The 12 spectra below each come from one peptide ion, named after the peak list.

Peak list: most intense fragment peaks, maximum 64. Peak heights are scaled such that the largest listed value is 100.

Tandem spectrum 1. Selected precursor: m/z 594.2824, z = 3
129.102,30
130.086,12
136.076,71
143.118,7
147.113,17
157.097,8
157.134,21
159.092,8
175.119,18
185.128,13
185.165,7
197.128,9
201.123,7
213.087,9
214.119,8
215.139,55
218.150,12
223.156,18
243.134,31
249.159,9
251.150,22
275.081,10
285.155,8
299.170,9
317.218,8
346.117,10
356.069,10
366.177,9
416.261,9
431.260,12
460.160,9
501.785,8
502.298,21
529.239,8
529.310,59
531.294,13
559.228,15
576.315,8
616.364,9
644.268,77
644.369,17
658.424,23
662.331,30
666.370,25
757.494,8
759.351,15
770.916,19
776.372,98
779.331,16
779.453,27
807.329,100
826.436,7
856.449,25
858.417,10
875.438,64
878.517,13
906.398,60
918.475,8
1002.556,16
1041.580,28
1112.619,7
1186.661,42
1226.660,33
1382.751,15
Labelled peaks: 147.113 y1, 218.150 y2, 317.218 y3, 431.260 y4, 502.298 y5, 662.331 y6, 776.372 y7, 875.438 y8, 251.150 b2, 366.177 b3, 529.239 b4, 644.268 b5, 807.329 b6, 906.398 b7, 129.102 y1-H2O, 130.086 y1-NH3, 201.123 y2-NH3, 759.351 y7-NH3, 858.417 y8-NH3, 223.156 a2, 779.331 a6, 214.119 int VN, 275.081 int NC[+57.0215], 285.155 int ANV, 346.117 int NC[+57.0215]A, 460.160 int NC[+57.0215]AN, 136.076 imm(Y)
Plausible peptides:
1) HIDYDYVVNC[+57.0215]ANVAK (confident, 99%)
Intensity explained: 54%; Bond coverage: 13 of 14

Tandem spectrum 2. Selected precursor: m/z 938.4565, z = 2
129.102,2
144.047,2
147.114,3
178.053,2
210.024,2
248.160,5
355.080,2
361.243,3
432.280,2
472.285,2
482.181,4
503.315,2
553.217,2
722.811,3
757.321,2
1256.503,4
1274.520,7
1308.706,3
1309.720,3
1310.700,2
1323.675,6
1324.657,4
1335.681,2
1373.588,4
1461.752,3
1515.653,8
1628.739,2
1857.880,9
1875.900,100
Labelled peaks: 147.114 y1, 248.160 y2, 361.243 y3, 432.280 y4, 503.315 y5, 1461.752 y14, 757.321 b7, 1274.520 b12, 1373.588 b13, 722.811 b14²⁺, 1515.653 b15, 1628.739 b16, 129.102 y1-H2O, 1256.503 b12-H2O, 1875.900 prec
Plausible peptides:
1) NANDRADSAETEVAALTK (probable, 90%)
Intensity explained: 77%; Bond coverage: 8 of 17

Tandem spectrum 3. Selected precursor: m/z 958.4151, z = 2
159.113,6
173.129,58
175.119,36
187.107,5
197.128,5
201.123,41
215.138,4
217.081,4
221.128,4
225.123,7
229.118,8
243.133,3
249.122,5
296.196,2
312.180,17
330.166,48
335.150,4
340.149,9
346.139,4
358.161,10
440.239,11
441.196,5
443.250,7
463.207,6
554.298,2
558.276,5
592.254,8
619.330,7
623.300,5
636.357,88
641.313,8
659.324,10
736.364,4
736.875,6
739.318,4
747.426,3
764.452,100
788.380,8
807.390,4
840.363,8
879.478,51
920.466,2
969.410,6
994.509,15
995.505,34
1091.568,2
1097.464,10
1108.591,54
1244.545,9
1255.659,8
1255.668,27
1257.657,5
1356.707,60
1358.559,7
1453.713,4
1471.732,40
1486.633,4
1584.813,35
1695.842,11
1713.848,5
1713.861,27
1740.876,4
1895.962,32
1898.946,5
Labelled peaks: 175.119 y1, 335.150 y2, 463.207 y3, 592.254 y4, 739.318 y5, 840.363 y6, 969.410 y7, 1097.464 y8, 1244.545 y9, 1358.559 y10, 1486.633 y12, 187.107 b2, 159.113 a2
Plausible peptides:
1) SVENGANFQETFEQC[+57.0215]R (probable, 90%)
Intensity explained: 11%; Bond coverage: 12 of 15

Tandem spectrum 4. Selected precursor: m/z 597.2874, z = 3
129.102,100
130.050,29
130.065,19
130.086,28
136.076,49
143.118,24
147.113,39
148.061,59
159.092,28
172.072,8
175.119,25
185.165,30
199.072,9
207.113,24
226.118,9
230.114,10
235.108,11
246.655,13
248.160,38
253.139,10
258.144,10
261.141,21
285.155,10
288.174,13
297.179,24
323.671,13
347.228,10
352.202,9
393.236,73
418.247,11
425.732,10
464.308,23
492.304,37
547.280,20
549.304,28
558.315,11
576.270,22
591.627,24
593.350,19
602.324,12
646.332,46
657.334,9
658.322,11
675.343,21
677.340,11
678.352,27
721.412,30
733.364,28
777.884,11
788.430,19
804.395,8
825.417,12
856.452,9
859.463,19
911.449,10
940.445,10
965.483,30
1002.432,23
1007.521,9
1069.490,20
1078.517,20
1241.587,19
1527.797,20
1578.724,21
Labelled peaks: 147.113 y1, 248.160 y2, 547.280 y5, 675.343 y6, 788.430 y7, 859.463 y8, 1002.432 b9, 129.102 y1-H2O, 130.086 y1-NH3, 657.334 y6-H2O, 658.322 y6-NH3, 159.092 imm(W)
Plausible peptides:
1) GRDEWESAALQNANTK (probable, 90%)
Intensity explained: 25%; Bond coverage: 6 of 15

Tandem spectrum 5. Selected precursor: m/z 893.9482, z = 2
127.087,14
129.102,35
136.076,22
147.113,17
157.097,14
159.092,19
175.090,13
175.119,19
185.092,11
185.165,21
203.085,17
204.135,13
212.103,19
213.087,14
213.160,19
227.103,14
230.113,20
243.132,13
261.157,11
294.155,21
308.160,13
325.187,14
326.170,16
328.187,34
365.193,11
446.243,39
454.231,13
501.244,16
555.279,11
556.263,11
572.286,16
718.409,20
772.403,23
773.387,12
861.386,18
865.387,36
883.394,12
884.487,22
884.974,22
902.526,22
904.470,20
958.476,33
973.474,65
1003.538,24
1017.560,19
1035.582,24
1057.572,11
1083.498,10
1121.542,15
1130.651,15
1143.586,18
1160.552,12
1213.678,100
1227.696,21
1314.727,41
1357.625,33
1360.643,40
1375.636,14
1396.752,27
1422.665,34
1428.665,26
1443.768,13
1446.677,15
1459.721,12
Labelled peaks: 147.113 y1, 772.403 y6, 973.474 y9, 1143.586 y11, 572.286 y11²⁺, 1360.643 y13, 1459.721 y14, 213.160 b2, 328.187 b3, 129.102 y1-H2O, 185.165 a2, 136.076 imm(Y)
Plausible peptides:
1) VLDVGC[+57.0215]GIGGSAFYMIK (probable, 90%)
Intensity explained: 23%; Bond coverage: 7 of 16

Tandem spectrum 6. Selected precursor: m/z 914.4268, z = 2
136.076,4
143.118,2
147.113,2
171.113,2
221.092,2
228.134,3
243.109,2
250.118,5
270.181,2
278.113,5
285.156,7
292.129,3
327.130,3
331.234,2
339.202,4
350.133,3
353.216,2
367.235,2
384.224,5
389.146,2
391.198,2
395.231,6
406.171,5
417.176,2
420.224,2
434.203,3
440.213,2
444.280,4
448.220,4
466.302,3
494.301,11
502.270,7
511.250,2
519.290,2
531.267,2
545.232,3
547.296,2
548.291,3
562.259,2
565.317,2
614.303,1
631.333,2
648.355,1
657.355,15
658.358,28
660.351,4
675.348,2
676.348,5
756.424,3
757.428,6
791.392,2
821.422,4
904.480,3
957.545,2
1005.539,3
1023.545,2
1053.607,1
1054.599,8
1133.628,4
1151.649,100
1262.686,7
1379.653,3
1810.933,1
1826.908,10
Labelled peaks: 147.113 y1, 444.280 y4, 660.351 y6, 791.392 y7, 904.480 y8, 502.270 y9²⁺, 1379.653 y12, 221.092 b2, 350.133 b3, 136.076 imm(Y)
Plausible peptides:
1) YGEVTDC[+57.0215]VLMTDPVTK (probable, 90%)
Intensity explained: 9%; Bond coverage: 9 of 15

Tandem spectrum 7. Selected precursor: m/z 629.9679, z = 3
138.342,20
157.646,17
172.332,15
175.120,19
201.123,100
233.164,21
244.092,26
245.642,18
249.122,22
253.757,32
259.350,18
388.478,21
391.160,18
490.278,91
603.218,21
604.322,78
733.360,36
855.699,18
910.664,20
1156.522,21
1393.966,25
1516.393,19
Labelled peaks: 175.120 y1, 490.278 y4, 245.642 y4²⁺, 604.322 y5, 733.360 y6, 201.123 a2, 244.092 int DQ, 391.160 int DQF
Plausible peptides:
1) DIDQFIEFFENPAFR (probable, 90%)
Intensity explained: 57%; Bond coverage: 4 of 14

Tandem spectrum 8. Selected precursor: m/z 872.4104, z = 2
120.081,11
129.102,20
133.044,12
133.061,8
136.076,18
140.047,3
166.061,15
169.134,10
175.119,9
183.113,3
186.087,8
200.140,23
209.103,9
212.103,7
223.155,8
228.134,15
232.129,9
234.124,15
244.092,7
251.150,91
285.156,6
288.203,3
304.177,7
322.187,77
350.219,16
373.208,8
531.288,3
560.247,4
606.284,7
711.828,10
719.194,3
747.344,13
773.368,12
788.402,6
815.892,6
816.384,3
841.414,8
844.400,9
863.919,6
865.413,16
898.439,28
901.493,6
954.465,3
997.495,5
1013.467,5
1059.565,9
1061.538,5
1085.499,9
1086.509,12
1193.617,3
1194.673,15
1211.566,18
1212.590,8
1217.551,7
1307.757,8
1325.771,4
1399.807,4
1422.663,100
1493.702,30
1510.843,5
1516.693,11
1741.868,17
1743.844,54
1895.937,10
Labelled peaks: 373.208 y3, 773.368 y7, 844.400 y8, 1086.509 y10, 1217.551 y11, 1516.693 y14, 228.134 b2, 285.156 b3, 129.102 y1-H2O, 954.465 y9-H2O, 200.140 a2
Plausible peptides:
1) NIGELMNQAGVDEPEK (probable, 90%)
Intensity explained: 14%; Bond coverage: 7 of 15

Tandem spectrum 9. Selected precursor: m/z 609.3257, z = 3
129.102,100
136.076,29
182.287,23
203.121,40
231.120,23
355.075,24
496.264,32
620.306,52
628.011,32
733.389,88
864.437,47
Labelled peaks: 620.306 y5, 733.389 y6, 864.437 y7, 231.120 b2, 129.102 y1-H2O, 203.121 a2
Plausible peptides:
1) MVLTVFASLMLC[+57.0215]ALEK (probable, 90%)
Intensity explained: 71%; Bond coverage: 4 of 15

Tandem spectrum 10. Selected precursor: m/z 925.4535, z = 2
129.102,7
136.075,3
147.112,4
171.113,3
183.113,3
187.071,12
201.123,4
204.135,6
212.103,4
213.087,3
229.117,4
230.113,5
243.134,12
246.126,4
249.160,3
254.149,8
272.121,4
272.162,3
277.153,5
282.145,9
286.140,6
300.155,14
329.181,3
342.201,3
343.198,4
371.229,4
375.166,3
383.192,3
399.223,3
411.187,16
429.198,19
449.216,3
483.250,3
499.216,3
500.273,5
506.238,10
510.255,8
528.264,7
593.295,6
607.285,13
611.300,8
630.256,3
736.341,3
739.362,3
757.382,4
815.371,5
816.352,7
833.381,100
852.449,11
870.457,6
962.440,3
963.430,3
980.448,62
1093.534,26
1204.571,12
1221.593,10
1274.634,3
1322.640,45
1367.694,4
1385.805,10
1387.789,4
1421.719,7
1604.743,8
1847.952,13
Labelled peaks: 147.112 y1, 204.135 y2, 449.216 y4, 506.238 y5, 607.285 y6, 833.381 y8, 980.448 y9, 1093.534 y10, 1221.593 y11, 611.300 y11²⁺, 1322.640 y12, 1421.719 y13, 187.071 b2, 300.155 b3, 429.198 b4, 528.264 b5, 870.457 b8, 129.102 y1-H2O, 815.371 y8-H2O, 816.352 y8-NH3, 962.440 y9-H2O, 963.430 y9-NH3, 1204.571 y11-NH3, 282.145 b3-H2O, 411.187 b4-H2O, 510.255 b5-H2O, 739.362 b7-H2O, 852.449 b8-H2O, 272.162 a3, 500.273 a5, 171.113 int GL, 183.113 int VT-H2O, 201.123 int VT, 212.103 int TQ-H2O, 229.117 int EV, 230.113 int TQ, 243.134 int LE, 329.181 int VTQ, 342.201 int LEV, 343.198 int TQL, 399.223 int GLEV, 499.216 int PETGN, 630.256 int PETGNM
Plausible peptides:
1) EGLEVTQLFPETGNMGK (confident, 99%)
Intensity explained: 83%; Bond coverage: 13 of 16

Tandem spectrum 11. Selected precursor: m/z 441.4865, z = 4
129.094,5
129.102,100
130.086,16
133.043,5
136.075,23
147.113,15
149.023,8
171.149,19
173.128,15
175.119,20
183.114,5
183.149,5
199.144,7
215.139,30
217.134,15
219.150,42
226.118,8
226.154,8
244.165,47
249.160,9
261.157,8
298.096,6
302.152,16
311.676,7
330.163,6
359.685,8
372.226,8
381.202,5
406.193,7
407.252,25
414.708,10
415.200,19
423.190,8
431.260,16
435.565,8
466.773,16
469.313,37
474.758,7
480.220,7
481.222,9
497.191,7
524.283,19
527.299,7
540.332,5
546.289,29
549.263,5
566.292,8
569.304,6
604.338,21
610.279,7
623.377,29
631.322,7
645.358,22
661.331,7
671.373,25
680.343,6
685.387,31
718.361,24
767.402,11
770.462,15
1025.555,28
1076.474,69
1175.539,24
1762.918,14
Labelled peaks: 147.113 y1, 244.165 y2, 527.299 y4, 1025.555 y8, 298.096 b2, 497.191 b4, 610.279 b5, 474.758 b8²⁺, 129.102 y1-H2O, 130.086 y1-NH3, 226.154 y2-H2O, 1762.918 prec, 133.043 imm(C(cam))
Plausible peptides:
1) HC[+57.0215]QALKPLC[+57.0215]KPWPK (probable, 90%)
Intensity explained: 25%; Bond coverage: 8 of 13

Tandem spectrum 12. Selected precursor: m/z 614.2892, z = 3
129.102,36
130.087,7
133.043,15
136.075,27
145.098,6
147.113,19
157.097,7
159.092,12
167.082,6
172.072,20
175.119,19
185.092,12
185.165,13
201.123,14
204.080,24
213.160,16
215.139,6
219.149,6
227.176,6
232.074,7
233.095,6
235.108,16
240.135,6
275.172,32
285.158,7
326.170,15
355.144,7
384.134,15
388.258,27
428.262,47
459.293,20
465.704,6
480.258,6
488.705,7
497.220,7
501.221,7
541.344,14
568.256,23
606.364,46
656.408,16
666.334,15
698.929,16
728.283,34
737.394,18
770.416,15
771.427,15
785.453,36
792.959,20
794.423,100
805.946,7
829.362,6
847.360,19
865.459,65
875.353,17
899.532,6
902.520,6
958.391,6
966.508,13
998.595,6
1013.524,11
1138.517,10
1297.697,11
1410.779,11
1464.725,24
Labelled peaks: 147.113 y1, 275.172 y3, 388.258 y4, 459.293 y5, 606.364 y6, 737.394 y7, 794.423 y8, 865.459 y9, 966.508 y10, 384.134 b3, 497.220 b4, 568.256 b5, 728.283 b6, 875.353 b7, 488.705 b8²⁺, 129.102 y1-H2O, 130.087 y1-NH3, 201.123 y2-NH3, 958.391 b8-H2O, 847.360 a7, 204.080 int AC[+57.0215]-CO, 232.074 int AC[+57.0215], 133.043 imm(C(cam))
Plausible peptides:
1) MDHLAC[+57.0215]FTAGMFALGAK (confident, 99%)
Intensity explained: 52%; Bond coverage: 13 of 16

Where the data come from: The sample derives from Nematostella vectensis. The enzyme used for digestion was trypsin. Run on Q Exactive. Peaks come from MaxQuant's processed lists, in which most multiply charged fragments are given as 1+.